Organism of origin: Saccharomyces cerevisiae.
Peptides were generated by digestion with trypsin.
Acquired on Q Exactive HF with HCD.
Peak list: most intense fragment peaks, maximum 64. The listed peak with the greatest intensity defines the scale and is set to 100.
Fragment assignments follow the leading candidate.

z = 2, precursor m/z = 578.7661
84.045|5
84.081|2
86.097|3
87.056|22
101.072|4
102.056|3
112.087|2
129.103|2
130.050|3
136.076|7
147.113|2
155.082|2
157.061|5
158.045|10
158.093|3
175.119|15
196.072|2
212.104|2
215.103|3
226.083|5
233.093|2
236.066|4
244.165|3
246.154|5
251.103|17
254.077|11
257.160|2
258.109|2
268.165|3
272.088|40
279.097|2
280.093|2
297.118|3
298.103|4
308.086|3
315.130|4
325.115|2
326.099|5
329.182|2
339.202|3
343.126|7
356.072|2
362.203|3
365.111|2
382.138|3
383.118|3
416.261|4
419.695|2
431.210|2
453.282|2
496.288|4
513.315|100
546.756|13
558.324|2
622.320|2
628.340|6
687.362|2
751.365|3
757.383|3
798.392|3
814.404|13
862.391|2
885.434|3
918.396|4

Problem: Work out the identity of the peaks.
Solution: 175.119 = y(1), 246.154 = y(2), 416.261 = y(4), 513.315 = y(5), 257.160 = y(5)++, 628.340 = y(6), 757.383 = y(7), 814.404 = y(8), 885.434 = y(9), 158.045 = b(1), 272.088 = b(2), 343.126 = b(3), 158.093 = y(1)-NH3, 496.288 = y(5)-NH3, 254.077 = b(2)-H2O, 325.115 = b(3)-H2O, 326.099 = b(3)-NH3, 382.138 = b(4)-H2O, 383.118 = b(4)-NH3, 130.050 = a(1), 315.130 = a(3), 155.082 = internal PG, 258.109 = internal AGE, 268.165 = internal PGL, 339.202 = internal PGLA, 84.045 = immonium E-H2O, 86.097 = immonium L/I, 87.056 = immonium N, 102.056 = immonium E, 112.087 = immonium R-NH3

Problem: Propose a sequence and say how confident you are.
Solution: [Formyl]-ENAGEDPGLAR [probable, 85%]